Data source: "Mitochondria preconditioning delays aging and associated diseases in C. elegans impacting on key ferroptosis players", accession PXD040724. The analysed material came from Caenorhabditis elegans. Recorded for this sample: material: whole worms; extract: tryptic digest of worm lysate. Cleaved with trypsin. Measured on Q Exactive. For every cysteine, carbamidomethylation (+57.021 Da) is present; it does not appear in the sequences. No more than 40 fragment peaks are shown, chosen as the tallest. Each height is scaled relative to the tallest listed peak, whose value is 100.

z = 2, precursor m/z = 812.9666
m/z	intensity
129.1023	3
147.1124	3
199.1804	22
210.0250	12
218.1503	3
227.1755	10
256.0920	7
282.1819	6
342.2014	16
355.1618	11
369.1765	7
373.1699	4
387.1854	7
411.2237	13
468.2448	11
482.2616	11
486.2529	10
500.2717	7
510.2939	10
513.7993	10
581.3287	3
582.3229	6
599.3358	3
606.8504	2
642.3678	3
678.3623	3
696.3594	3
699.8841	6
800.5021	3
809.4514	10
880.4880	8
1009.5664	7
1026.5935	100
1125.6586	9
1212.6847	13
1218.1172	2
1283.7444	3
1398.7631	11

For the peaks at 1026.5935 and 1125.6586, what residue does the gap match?
A difference of 99.0651 is observed; it matches valine (V), residue mass 99.0684.

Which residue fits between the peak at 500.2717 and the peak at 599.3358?
The interval measures 99.0641 and matches valine (V), residue mass 99.0684.

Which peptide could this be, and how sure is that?
LIDASVPELNKNIAK, probability 99%

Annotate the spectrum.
{"y9": 1026.5935, "a2": 199.1804, "b3": 342.2014, "y11": 1212.6847, "y13": 1398.7631, "b5-H2O": 482.2616, "y9 2+": 513.7993, "b2": 227.1755, "y10": 1125.6586, "y9-NH3": 1009.5664, "int IDAS": 387.1854, "b5": 500.2717, "y13 2+": 699.8841, "b11-NH3 2+": 582.3229, "int DASV": 373.1699, "b6-H2O": 581.3287, "y12": 1283.7444, "y1-H2O": 129.1023, "y1": 147.1124, "y7": 800.5021, "b6": 599.3358, "y12 2+": 642.3678, "y2": 218.1503, "y11 2+": 606.8504}

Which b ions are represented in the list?
b2, b3, b5 and b6.